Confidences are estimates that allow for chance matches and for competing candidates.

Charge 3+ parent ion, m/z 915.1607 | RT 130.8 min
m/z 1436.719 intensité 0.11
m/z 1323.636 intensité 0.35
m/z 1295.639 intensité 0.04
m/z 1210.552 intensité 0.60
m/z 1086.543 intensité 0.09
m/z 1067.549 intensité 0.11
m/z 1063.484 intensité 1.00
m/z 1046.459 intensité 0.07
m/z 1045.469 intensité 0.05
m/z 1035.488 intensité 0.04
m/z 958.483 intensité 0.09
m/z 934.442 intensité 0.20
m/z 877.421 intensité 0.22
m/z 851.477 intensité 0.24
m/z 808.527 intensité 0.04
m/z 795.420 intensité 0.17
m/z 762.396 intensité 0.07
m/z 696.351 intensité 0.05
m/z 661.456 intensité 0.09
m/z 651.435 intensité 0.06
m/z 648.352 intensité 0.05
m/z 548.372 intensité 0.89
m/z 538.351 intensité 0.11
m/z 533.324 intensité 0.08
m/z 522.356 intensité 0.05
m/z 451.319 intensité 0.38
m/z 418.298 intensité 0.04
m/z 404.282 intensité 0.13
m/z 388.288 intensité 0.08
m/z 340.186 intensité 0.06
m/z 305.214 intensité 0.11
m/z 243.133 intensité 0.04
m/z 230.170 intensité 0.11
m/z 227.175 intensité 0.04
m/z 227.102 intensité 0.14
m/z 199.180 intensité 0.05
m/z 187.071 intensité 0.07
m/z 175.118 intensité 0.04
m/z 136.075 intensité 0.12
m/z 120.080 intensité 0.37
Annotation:
imm(F) 120.080
internal GE 187.071
internal LL-CO 199.180
internal LL 227.175
internal IE 243.133
whole tag 305.214
b1+ 404.282
y1+ 451.319
b2+ 533.324
y2+ 548.372
b3+ 648.352
y3+ 661.456
b4+ 762.396
y4+ 808.527
b5+ 877.421
b6+ 934.442
a7+ 1035.488
b7-H2O+ 1045.469
b7-NH3+ 1046.459
b7+ 1063.484
b8+ 1210.552
a9+ 1295.639
b9+ 1323.636
b10+ 1436.719
Sequence: (+304.21)-VEDNDGEFLLIEAADFLPK(+304.21)
Assignment confidence: almost certain
Elemental formula: C113[13C]14H197N23[15N]4O39 | Mass error: -0.4 ppm | Share of listed intensity explained: 76% | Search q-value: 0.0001 | Stretches of unproven order: I11-D15

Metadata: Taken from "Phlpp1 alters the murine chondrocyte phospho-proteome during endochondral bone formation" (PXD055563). Taxonomy: Mus musculus. Sample details: material: chondrocytes; extract: total protein (unenriched); fraction: 10. Peptides were produced with trypsin as the protease. What were the spectra measured on? Orbitrap Fusion Lumos.